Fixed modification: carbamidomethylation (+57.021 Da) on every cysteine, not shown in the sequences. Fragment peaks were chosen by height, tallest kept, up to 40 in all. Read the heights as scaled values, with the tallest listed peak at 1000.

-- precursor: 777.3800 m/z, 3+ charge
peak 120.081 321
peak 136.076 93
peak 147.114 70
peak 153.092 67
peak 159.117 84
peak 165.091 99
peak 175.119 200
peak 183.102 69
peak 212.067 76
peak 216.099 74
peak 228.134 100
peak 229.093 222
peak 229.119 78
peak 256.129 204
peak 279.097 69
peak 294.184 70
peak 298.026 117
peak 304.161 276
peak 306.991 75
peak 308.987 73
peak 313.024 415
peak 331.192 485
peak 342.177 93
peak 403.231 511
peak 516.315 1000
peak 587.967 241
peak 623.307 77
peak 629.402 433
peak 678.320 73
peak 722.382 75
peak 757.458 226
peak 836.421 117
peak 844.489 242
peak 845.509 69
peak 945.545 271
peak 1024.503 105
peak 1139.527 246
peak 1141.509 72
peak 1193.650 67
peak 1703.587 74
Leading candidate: [Carbamyl]-QRSSVQ[Deamidated]EFMTFTSQLIVER, 40%; else [Carbamyl]-QRSSVQEFMTFTSQLIVER with an M+1 precursor, 30%; else [Carbamyl]-Q[Deamidated]RSSVQEFMTFTSQLIVER, 20%
From protein: Synaptobrevin homolog YKT6 (YKT6, O15498); Measured neutral mass: 2329.118 Da
Assignments (top candidate): 120.081 -> immonium F; 175.119 -> y1; 216.099 -> int. SQ; 229.119 -> int. VQ[Deamidated]; 304.161 -> y2; 403.231 -> y3; 516.315 -> y4; 629.402 -> y5; 757.458 -> y6; 844.489 -> y7; 945.545 -> y8; 1193.650 -> y10

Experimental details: This one is from Homo sapiens. The spectra were recorded with HCD fragmentation.